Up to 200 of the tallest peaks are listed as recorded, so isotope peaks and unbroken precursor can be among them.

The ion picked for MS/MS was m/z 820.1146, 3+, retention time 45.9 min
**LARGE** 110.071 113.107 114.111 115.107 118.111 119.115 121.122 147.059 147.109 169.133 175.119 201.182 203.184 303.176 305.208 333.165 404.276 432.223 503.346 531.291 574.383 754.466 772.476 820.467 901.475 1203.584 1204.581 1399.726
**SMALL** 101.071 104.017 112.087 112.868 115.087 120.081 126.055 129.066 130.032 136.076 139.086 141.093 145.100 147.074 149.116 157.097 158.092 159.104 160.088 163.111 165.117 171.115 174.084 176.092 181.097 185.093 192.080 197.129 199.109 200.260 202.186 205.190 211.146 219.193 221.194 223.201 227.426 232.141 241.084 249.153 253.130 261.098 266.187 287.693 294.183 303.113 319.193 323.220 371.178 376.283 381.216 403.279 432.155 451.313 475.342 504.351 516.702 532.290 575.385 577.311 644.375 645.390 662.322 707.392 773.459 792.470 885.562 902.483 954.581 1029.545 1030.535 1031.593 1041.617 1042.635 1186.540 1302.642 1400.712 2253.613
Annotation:
175.12	y1 +R
232.14	y2 +G
303.18	y3 +A
432.22	y4 +E
531.29	y5 +V
644.38	y6 +L
901.48	y8 +EQ
1029.55	y9 +Q
1203.58	y10 +C(+71.04)
1302.64	y11 +V
1399.73	y12 +P
404.28	b1 +(+304.21)-V
503.35	b2 +V
574.38	b3 +A
772.48	b5 +PT
885.56	b6 +I
158.09	y1-NH3
1186.54	y10-NH3
754.47	b5-H2O
954.58	b7-H2O
1041.62	b8-H2O
376.28	a1
129.07	internal-AG
157.10	internal-SP-CO
169.13	internal-PV-CO
171.12	internal-VA
181.10	internal-PT-H2O
185.09	internal-SP
197.13	internal-PV
199.11	internal-PT
303.11	internal-C(+71.04)Q
371.18	internal-PVC(+71.04)
432.16	internal-C(+71.04)QE
101.07	immonium Q
112.09	immonium R-NH3
113.11	tag reporter
114.11	tag reporter
115.11	tag reporter
118.11	tag reporter
119.12	tag reporter
121.12	tag reporter
504.35	b2 13C
532.29	y5 13C
575.39	b3 13C
902.48	y8 13C
1204.58	y10 13C
Peptide candidates:
#1 (+304.21)-VVAPTISSPVC(+71.04)QEQLVEAGR, fairly confident
Molecular formula: C99[13C]7H180N29[15N]O34S | Explained intensity: 67% | Measured neutral mass: 2457.322 Da | Order not fixed by the main ion series: P4-T5, E13-Q14

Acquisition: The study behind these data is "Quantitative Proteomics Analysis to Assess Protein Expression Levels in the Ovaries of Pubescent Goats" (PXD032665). The sample comes from Capra hircus. The peptides result from digestion with trypsin. Note that the instrument was Q Exactive HF.